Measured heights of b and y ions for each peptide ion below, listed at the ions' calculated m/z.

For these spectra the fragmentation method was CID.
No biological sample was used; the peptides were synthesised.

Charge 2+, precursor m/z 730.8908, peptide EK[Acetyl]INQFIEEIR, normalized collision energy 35
288.203,180 = y2
300.155,90 = b2
413.239,100 = b3
417.246,310 = y3
524.775,30 = y8++
527.282,20 = b4
546.288,999 = y4
581.317,60 = y9++
655.341,50 = b5
659.372,509 = y5
666.370,20 = y10++
802.409,50 = b6
806.441,679 = y6
915.493,110 = b7
934.499,280 = y7
1044.536,50 = b8
1048.542,969 = y8
1161.626,490 = y9
1173.579,60 = b9
1286.663,130 = b10

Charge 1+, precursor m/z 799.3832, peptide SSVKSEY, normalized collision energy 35
274.140,30 = b3
398.156,20 = y3
402.235,240 = b4
489.267,420 = b5
526.251,460 = y4
618.309,999 = b6
625.319,320 = y5
712.351,20 = y6

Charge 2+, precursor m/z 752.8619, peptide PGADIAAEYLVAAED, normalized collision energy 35
263.087,91 = y2
334.124,76 = y3
341.146,30 = b4
405.162,318 = y4
454.230,76 = b5
504.230,136 = y5
525.267,106 = b6
596.304,212 = b7
617.314,287 = y6
725.346,999 = b8
780.377,454 = y7
888.410,333 = b9
909.420,151 = y8
980.457,121 = y9
1001.494,242 = b10
1051.494,45 = y10
1100.562,923 = b11
1171.599,333 = b12
1242.636,363 = b13

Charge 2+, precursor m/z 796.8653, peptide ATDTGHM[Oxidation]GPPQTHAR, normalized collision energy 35
246.156,30 = y2
288.119,20 = b3
383.215,70 = y3
484.263,170 = y4
505.745,60 = y9++
555.238,70 = b11++
574.275,190 = y10++
583.247,210 = b6
602.786,160 = y11++
605.761,20 = b12++
612.321,60 = y5
653.309,999 = y12++
709.374,40 = y6
710.823,160 = y13++
730.282,210 = b7
761.347,70 = y14++
787.304,749 = b8
806.427,430 = y7
863.448,849 = y8
884.357,20 = b9
981.409,20 = b10
1010.484,300 = y9
1109.468,90 = b11
1147.542,60 = y10
1204.564,20 = y11
1210.516,40 = b12
1347.575,80 = b13
1418.612,30 = b14
1420.639,20 = y13

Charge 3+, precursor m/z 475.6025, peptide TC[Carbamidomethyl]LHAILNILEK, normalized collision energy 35
147.113,10 = y1
251.665,60 = y4++
256.618,40 = b4++
262.086,110 = b2
276.155,30 = y2
292.136,60 = b5++
308.687,10 = y5++
348.679,90 = b6++
365.229,60 = y6++
389.239,150 = y3
405.221,80 = b7++
421.771,40 = y7++
457.289,70 = y8++
462.242,60 = b8++
502.324,100 = y4
512.229,100 = b4
518.784,60 = b9++
525.819,50 = y9++
575.326,20 = b10++
582.361,999 = y10++
583.266,240 = b5
616.366,290 = y5
639.847,10 = b11++
662.376,390 = y11++
696.350,110 = b6
729.451,360 = y6
809.434,30 = b7
842.535,60 = y7
913.572,80 = y8
923.477,50 = b8
1036.561,10 = b9

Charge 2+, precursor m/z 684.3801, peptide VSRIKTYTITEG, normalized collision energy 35
306.130,210 = y3
343.209,130 = b3
419.214,50 = y4
424.753,60 = b7++
456.293,150 = b4
475.277,150 = b8++
520.261,70 = y5
531.819,420 = b9++
582.343,480 = b10++
584.388,490 = b5
591.330,40 = y10++
634.846,80 = y11++
646.864,999 = b11++
784.372,30 = y7
848.499,430 = b7
912.467,50 = y8
949.547,250 = b8
1025.551,60 = y9
1062.631,939 = b9
1163.678,70 = b10